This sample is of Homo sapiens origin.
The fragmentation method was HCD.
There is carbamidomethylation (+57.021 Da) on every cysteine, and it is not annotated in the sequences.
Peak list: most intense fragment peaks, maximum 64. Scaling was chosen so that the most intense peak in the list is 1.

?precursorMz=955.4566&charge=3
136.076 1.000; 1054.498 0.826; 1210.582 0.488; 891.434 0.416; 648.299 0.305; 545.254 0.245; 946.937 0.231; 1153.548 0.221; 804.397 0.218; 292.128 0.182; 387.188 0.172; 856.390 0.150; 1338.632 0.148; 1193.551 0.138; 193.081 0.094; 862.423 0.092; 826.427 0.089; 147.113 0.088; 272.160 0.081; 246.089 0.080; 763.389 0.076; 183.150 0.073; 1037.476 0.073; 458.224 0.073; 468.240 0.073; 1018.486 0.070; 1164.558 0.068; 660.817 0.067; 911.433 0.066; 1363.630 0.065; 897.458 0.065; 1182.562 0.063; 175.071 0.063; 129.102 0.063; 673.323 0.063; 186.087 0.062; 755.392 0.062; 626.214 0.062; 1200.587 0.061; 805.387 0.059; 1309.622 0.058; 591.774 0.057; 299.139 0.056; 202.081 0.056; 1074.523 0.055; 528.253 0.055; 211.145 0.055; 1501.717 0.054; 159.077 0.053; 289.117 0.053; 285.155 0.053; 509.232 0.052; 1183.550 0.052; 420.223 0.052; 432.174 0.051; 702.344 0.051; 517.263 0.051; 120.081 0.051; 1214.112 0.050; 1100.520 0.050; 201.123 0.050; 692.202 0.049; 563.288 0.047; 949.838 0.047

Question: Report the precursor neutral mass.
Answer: M = (m/z − 1.00728) × 3 = 2863.348 Da.

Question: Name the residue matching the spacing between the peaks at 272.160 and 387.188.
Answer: For a gap of 115.028, the match is aspartate (D), with residue mass 115.027.

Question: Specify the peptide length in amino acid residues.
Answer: 27 residues.

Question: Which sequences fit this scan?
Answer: TGLDASPLAADTSYYQGVYSRPIMNSS
Match confidence: confident

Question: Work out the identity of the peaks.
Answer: y(2) at 193.081, y(6) at 648.299, y(7) at 804.397, y(8) at 891.434, y(9) at 1054.498, y(10) at 1153.548, y(11) at 1210.582, y(12) at 1338.632, y(13) at 1501.717, b(2) at 159.077, b(3) at 272.160, b(4) at 387.188, b(5) at 458.224, b(6) at 545.254, b(8) at 755.392, b(9) at 826.427, b(10) at 897.458, b(13) at 1200.587, b(14) at 1363.630, b(23)(2+) at 1214.112, y(2)-18 at 175.071, y(3)-18 at 289.117, y(9)-17 at 1037.476, y(11)-17 at 1193.551, y(12)-18(2+) at 660.817, b(13)-18 at 1182.562, b(21)-17(2+) at 1100.520, a(6) at 517.263, int(PL-28) at 183.150, int(QG) at 186.087, int(NS) at 202.081, int(PL) at 211.145, int(MN) at 246.089, int(QGV) at 285.155, int(YQ) at 292.128, immonium Y at 136.076

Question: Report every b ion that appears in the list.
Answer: b2, b3, b4, b5, b6, b8, b9, b10, b13, b14 and b23.

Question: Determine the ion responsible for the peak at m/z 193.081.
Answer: At m/z 193.081 the ion is y(2), which denotes the last 2 residues (SS), charge 1+.